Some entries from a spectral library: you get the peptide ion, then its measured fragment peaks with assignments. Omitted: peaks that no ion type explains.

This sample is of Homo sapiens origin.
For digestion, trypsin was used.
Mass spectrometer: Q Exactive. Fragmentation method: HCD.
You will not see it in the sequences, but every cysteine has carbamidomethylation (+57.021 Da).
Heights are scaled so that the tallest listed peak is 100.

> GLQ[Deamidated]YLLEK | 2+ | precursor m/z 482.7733
129.103,12% "y1-H2O"
130.087,8% "y1-NH3"
136.076,8% "immonium Y"
143.118,100% "a2"
147.113,13% "y1"
171.113,25% "b2"
199.182,4% "LL-CO internal"
215.140,8% "LQ[Deamidated]-CO internal"
227.176,5% "LL internal"
243.135,8% "LQ[Deamidated] internal"
249.161,6% "YL-CO internal"
258.146,23% "y2-H2O"
265.119,13% "Q[Deamidated]Y-CO internal"
276.156,23% "y2"
277.156,13% "YL internal"
293.114,22% "Q[Deamidated]Y internal"
300.158,7% "b3"
356.220,3% "LLE internal"
389.240,32% "y3"
406.198,20% "LQ[Deamidated]Y internal"
502.327,18% "y4"
519.283,5% "LQ[Deamidated]YL internal"
665.389,26% "y5"
776.419,10% "y6-H2O"
794.431,40% "y6"
Conf.: 0.99